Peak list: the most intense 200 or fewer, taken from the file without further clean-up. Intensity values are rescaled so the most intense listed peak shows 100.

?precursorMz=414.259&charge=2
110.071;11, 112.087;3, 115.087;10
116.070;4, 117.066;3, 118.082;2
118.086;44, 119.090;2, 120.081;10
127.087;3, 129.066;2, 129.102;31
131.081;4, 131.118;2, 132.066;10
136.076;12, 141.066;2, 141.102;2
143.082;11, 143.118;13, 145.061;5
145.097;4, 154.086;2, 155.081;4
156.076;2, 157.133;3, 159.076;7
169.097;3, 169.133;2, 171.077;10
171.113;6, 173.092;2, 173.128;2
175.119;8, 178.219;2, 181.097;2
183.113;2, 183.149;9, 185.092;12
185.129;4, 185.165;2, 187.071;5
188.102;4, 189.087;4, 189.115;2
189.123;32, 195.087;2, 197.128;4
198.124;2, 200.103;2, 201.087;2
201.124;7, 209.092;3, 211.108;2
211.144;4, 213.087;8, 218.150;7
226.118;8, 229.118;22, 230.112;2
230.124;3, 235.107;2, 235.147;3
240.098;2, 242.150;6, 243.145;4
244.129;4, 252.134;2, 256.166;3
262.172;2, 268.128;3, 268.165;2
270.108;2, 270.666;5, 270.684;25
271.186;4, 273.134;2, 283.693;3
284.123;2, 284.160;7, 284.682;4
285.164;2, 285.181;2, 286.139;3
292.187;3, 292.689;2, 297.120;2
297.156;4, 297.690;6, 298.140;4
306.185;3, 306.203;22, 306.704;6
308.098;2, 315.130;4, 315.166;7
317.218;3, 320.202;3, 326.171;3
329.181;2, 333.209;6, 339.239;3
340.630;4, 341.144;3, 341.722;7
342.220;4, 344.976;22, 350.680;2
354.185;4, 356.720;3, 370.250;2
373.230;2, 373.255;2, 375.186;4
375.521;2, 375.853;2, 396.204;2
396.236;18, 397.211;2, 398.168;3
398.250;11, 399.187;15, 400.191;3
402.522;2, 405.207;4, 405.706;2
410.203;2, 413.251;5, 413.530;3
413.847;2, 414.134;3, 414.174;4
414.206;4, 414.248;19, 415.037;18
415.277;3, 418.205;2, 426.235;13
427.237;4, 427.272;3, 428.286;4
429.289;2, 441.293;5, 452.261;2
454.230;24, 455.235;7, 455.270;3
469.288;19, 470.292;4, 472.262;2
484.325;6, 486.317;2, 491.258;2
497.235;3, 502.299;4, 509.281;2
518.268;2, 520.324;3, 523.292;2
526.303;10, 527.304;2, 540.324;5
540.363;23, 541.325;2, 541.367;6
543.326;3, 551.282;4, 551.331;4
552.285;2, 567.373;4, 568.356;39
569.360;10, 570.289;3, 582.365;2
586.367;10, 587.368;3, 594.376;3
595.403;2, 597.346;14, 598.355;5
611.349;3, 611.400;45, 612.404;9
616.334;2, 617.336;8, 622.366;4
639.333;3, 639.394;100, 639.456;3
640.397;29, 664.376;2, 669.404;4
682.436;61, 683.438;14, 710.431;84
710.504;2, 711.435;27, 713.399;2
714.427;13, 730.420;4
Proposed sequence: LQRAVAAV
Match probability: 99%
Close rivals: none in contention
Modified residues: none
Chemical formula: C36H66N12O10
Theoretical neutral mass: 826.5025 Da
Share of listed intensity explained: 43%
Backbone bonds with an ion: 7 of 7
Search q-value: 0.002
Species: Homo sapiens
Neutral mass: 826.503 Da
Fragment ions: y(1) +V 118.086; y(2) +A 189.123; y(6) 586.367; y(7) +Q 714.427; b(2) +LQ 242.150; b(3) +R 398.250; b(4) +A 469.288; b(4)(2+) 235.147; b(5) +V 568.356; b(5)(2+) 284.682; b(6) +A 639.394; b(6)(2+) 320.202; b(7) +A 710.431; y(2)-H2O 171.113; b(4)-NH3 452.261; b(5)-NH3 551.331; b(6)-NH3 622.366; a(4) 441.293; a(5) 540.363; a(6) 611.400; a(7) 682.436; int(QRAV) 455.270; imm. R-NH3 112.087; y(1) iso1 119.090; b(5)(2+) iso1 285.181; b(4) iso1 470.292; a(5) iso1 541.367; b(5) iso1 569.360; y(6) iso1 587.368; a(6) iso1 612.404; b(6) iso1 640.397; a(7) iso1 683.438; b(7) iso1 711.435

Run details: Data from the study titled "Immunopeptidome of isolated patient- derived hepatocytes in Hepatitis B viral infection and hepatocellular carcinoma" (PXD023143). Material from Homo sapiens was analysed. Sample details: extract: HLA-I bound peptides (immunoprecipitation). The peptides were analyzed without enzymatic digestion. Tandem mass spectra were obtained on Orbitrap Fusion Lumos by means of HCD fragmentation.